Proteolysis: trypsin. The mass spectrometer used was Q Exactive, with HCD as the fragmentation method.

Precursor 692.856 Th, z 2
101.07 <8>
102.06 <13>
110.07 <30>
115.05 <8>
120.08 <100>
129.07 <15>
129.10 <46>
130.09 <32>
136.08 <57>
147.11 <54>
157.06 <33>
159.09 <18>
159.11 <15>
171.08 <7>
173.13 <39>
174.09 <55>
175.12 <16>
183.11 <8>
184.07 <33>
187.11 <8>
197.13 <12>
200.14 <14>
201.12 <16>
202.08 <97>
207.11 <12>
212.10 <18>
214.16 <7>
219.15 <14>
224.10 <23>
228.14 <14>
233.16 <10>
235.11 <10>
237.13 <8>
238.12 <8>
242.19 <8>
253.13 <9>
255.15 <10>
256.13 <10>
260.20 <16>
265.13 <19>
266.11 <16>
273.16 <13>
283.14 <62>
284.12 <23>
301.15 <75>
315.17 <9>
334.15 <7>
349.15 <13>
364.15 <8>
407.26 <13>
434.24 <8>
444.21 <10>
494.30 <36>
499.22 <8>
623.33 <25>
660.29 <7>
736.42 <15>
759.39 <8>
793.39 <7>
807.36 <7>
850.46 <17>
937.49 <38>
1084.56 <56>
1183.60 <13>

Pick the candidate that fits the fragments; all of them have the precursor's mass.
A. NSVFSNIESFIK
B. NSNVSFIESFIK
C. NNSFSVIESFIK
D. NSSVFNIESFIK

NSVFSNIESFIK, labeled A.

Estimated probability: 0.99
Peaks accounted for:
- 102.06: immonium E
- 120.08: immonium F
- 129.10: y1-H2O
- 130.09: y1-NH3
- 147.11: y1
- 159.11: internal SV-CO
- 174.09: a2
- 184.07: b2-H2O
- 187.11: internal SV
- 200.14: internal NI-CO
- 202.08: b2
- 207.11: internal FS-CO
- 228.14: internal NI
- 235.11: internal FS
- 242.19: y2-H2O
- 260.20: y2
- 273.16: a3
- 283.14: b3-H2O
- 284.12: b3-NH3
- 301.15: b3
- 315.17: internal SNI
- 349.15: internal FSN
- 364.15: internal ESF
- 407.26: y3
- 444.21: internal SNIE
- 494.30: y4
- 623.33: y5
- 736.42: y6
- 850.46: y7
- 937.49: y8
- 1084.56: y9